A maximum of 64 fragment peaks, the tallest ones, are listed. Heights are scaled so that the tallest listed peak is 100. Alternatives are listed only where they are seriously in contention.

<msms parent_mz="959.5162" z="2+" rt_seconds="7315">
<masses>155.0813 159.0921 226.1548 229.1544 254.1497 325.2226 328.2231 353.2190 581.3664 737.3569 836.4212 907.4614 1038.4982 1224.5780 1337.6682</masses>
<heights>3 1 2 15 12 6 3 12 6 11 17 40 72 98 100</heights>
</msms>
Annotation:
mz,ion
229.1544,y2
328.2231,y3
581.3664,y6
737.3569,b7
836.4212,b8
907.4614,b9
1038.4982,b10
1224.5780,b11
1337.6682,b12
155.0813,internal PG
254.1497,internal PGV
353.2190,internal PGVV
159.0921,immonium W
ID: ALEQGHTVAMWIPGVVPL [0.90]
Modified residues: none; Chemical formula: C89H140N22O23S; Calculated mass: 1917.0182 Da; Intensity explained: 98%; Bond coverage: 8 of 17; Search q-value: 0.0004; From protein: Perilipin-1 (PLIN1, O60240); Organism: Homo sapiens; Order taken from the database: A1-T7, P13-V15, P17-L18

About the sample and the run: Source organism: Homo sapiens. The sample: clinical group: ovarian cancer metastasis; extract: ECM enrichment, urea solubilization, trypsin digest. Peptides were generated by digestion with trypsin. Instrument used: Q Exactive.